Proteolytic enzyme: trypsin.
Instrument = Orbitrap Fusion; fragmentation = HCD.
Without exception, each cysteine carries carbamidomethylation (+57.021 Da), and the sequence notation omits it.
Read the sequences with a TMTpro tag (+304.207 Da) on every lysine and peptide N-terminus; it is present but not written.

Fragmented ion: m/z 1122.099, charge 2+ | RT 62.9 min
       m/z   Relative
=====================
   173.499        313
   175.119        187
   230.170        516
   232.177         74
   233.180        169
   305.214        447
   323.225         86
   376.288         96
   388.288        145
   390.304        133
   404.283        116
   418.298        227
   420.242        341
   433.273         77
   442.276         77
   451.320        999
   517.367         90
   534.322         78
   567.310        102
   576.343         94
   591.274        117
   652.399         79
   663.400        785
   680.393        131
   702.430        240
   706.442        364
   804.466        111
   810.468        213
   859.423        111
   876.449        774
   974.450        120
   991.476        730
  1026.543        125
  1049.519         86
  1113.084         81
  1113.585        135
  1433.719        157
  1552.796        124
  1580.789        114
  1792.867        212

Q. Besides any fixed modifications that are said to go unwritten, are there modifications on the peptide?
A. No, none.

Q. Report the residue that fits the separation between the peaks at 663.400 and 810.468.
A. The gap amounts to 147.068; the matching residue is phenylalanine (F) at residue mass 147.068.

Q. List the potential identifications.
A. DRANDDLLSEFPDK
Assignment confidence: 90%

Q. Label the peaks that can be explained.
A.
* 451.320 = y1
* 663.400 = y3
* 810.468 = y4
* 1026.543 = y6
* 420.242 = b1
* 576.343 = b2
* 876.449 = b5
* 991.476 = b6
* 1433.719 = b10
* 1580.789 = b11
* 1792.867 = b13
* 859.423 = b5-NH3
* 974.450 = b6-NH3
* 1552.796 = a11
* 1113.084 = p-H2O++
* 1113.585 = p-NH3++
* 305.214 = cleaved tag

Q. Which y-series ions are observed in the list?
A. y1, y3, y4 and y6.

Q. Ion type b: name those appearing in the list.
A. b1, b2, b5, b6, b10, b11 and b13.

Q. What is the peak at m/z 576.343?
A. The peak at m/z 576.343 belongs to b2, i.e. the first 2 residues (DR), charge 1+.

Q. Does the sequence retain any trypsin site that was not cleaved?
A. Yes, 1: after R2.